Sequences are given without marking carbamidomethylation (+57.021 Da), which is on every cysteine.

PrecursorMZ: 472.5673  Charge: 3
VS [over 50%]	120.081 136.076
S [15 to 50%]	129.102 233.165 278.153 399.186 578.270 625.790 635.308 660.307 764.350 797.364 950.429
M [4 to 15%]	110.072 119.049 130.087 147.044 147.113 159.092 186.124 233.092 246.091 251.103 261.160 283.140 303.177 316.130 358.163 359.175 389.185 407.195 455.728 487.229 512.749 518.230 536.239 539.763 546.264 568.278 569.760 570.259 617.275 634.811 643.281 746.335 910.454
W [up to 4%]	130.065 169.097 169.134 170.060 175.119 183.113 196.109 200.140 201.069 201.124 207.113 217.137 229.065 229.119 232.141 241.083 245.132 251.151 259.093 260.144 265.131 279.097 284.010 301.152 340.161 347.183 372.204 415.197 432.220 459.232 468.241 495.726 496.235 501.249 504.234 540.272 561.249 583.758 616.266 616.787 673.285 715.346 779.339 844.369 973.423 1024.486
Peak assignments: y1+ +R = 175.119, y2+ +G = 232.141, y3+ +A = 303.177, y4+ +E = 432.220, y5+ +N = 546.264, y6+ +N = 660.307, y7+ +H = 797.364, y7++ = 399.186, y8+ +L = 910.454, y8++ = 455.728, y9+ +N = 1024.486, y9++ = 512.749, y10++ +M = 578.270, y11++ +L = 634.811, b2+ +FL = 261.160, y4-NH3+ = 415.197, y6-NH3+ = 643.281, y9-NH3++ = 504.234, y10-NH3++ = 569.760, a2+ = 233.165, internal LMN = 359.175, internal MNLH = 496.235, imm H = 110.072, imm F = 120.081, y10-NH3++ 13C = 570.259
Proposed sequence: FLMNLHNNEAGR
Certainty: almost certain
Modifications: none
Matched intensity: 35%
Protein match: Proto-oncogene Wnt-1 (WNT1, P04628)
Location: 196-207
Organism: Homo sapiens
Observed mass: 1414.680 Da
Order not shown by the fragments: none

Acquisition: Sample source (organism): Homo sapiens. The proteins underwent trypsin digestion. Spectra were acquired by HCD fragmentation.